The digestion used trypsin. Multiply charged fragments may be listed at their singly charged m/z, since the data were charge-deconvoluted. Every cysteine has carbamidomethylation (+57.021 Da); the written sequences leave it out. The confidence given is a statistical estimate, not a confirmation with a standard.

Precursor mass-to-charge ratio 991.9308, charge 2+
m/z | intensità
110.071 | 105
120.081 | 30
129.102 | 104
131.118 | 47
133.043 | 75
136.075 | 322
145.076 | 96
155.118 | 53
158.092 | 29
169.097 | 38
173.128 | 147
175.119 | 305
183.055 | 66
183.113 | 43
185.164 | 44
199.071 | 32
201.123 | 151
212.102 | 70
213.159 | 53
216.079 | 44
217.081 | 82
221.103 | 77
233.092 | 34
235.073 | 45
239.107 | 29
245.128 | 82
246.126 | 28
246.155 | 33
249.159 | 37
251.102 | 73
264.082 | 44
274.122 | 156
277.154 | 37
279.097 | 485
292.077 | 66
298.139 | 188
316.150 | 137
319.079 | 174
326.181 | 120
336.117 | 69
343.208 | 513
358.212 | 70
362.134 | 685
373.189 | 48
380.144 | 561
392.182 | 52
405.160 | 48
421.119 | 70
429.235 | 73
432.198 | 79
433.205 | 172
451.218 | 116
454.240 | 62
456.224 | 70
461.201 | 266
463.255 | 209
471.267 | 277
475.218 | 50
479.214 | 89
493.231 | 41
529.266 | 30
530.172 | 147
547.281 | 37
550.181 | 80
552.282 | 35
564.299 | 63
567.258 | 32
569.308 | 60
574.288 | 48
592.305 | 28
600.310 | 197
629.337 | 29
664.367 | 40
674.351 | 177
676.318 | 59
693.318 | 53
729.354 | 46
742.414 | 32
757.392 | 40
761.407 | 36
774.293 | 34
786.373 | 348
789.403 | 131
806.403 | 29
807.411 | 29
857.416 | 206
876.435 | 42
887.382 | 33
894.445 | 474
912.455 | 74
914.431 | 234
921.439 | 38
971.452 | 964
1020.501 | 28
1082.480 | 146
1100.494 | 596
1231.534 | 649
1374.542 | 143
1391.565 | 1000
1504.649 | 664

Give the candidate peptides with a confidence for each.
1. YDTVLCMEGGAGEEQPAR, 0.99

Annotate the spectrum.
y1 +R	175.119
y2 +A	246.155
y3 +P	343.208
y4 +Q	471.267
y5 +E	600.310
y6 +E	729.354
y7 +G	786.373
y8 +A	857.416
y9 +G	914.431
y10 +G	971.452
y11 +E	1100.494
y12 +M	1231.534
y13 +C	1391.565
y14 +L	1504.649
b2 +YD	279.097
b3 +T	380.144
b4 +V	479.214
y1-NH3	158.092
y3-NH3	326.181
y4-NH3	454.240
y11-H2O	1082.480
y13-NH3	1374.542
b3-H2O	362.134
b4-H2O	461.201
b5-H2O	574.288
a2	251.102
a4	451.218
internal-PA	169.097
internal-TV-CO	173.128
internal-TV-H2O	183.113
internal-VL-CO	185.164
internal-DT-H2O	199.071
internal-TV	201.123
internal-VL	213.159
internal-DT	217.081
internal-LC-CO	246.126
internal-CM-CO	264.082
internal-LC	274.122
internal-CM	292.077
internal-DTV-H2O	298.139
internal-DTV	316.150
internal-VLC	373.189
internal-LCM	405.160
internal-CME	421.119
internal-DTVL	429.235
immonium C(cam)	133.043
immonium Y	136.075